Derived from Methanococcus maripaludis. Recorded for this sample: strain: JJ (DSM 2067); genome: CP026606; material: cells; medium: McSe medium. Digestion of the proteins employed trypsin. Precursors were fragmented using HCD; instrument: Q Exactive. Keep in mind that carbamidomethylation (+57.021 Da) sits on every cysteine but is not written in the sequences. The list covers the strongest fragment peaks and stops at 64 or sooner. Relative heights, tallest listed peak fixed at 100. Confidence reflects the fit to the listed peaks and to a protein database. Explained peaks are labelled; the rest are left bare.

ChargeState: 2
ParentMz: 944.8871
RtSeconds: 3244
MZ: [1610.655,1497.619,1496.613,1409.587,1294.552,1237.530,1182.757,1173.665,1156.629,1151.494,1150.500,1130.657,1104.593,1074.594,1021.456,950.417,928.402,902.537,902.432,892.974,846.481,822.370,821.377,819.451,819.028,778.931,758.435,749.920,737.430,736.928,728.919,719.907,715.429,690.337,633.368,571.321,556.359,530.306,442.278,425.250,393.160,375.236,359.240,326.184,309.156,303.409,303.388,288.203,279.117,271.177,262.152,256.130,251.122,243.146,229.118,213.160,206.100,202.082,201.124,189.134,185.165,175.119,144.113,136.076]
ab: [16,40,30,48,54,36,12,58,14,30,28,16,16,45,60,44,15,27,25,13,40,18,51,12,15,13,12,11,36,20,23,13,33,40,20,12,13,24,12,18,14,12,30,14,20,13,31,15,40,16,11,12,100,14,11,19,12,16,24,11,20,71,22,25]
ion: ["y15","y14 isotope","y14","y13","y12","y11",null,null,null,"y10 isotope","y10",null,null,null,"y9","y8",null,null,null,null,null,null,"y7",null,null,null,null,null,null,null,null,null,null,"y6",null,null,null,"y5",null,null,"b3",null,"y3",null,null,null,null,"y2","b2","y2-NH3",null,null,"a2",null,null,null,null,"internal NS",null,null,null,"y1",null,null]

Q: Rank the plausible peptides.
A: MFNSDGSEAEMCGNAIR
Probability: 99%

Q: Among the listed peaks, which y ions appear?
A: y1, y2, y3, y5, y6, y7, y8, y9, y10, y11, y12, y13, y14 and y15.

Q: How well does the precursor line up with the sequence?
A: Expected m/z 944.8848; deviation +2.5 ppm.

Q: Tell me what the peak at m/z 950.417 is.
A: You are looking at y8 at m/z 950.417, which corresponds to the last 8 residues (EMCGNAIR), charge 1+.

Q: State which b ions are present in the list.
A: b2 and b3.